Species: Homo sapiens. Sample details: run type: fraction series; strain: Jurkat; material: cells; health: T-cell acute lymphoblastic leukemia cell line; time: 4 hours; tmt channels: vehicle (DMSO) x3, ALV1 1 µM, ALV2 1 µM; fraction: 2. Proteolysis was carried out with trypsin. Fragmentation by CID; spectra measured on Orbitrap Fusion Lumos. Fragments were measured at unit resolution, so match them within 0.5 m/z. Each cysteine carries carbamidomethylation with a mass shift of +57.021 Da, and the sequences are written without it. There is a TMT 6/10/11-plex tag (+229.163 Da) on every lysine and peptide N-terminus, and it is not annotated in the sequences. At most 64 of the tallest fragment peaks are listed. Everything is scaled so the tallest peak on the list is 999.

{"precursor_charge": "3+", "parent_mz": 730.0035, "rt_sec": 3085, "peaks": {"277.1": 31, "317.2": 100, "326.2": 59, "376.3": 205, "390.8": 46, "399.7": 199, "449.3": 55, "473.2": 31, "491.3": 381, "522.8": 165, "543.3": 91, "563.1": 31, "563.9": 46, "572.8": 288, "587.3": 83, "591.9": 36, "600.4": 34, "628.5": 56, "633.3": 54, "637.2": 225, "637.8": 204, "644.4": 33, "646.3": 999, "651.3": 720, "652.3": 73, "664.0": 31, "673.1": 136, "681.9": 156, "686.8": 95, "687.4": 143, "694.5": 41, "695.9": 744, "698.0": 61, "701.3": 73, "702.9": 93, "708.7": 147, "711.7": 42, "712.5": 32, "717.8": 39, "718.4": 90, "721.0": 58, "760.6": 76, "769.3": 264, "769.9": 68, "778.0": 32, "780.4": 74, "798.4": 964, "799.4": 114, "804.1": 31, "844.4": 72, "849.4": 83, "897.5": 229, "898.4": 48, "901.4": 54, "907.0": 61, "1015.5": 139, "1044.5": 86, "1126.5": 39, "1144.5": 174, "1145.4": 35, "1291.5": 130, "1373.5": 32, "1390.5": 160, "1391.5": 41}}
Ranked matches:
1) SPEGEDGNEM(ox)VFCDK	0.99
Modifications: oxidation on M10
Error: +1.0 ppm
Cleavages seen: 12 of 14
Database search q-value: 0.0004
Protein: E3 ubiquitin-protein ligase Jade-2 (JADE2, Q9NQC1)
Protein positions: 207-221
Precursor neutral mass: 2186.989 Da
Residues the ladder does not order: P2-E3, E5-D6
Fragment assignments: 376.3 is y1, 491.3 is y2, 651.3 is y3, 326.2 is y3^2+, 798.4 is y4, 399.7 is y4^2+, 897.5 is y5, 449.3 is y5^2+, 1044.5 is y6, 522.8 is y6^2+, 587.3 is y7^2+, 644.4 is y8^2+, 673.1 is y9^2+, 317.2 is b1, 543.3 is b3, 600.4 is b4, 844.4 is b6, 901.4 is b7, 1015.5 is b8, 1144.5 is b9, 572.8 is b9^2+, 1291.5 is b10, 646.3 is b10^2+, 1390.5 is b11, 695.9 is b11^2+, 769.3 is b12^2+, 849.4 is b13^2+, 907.0 is b14^2+, 473.2 is y2-18, 633.3 is y3-18, 780.4 is y4-18, 664.0 is y9-18^2+, 1126.5 is b9-18, 563.9 is b9-18^2+, 637.2 is b10-18^2+, 686.8 is b11-18^2+, 701.3 is a5, 652.3 is y3 13C, 799.4 is y4 13C, 898.4 is y5 13C, 1145.4 is b9 13C, 1391.5 is b11 13C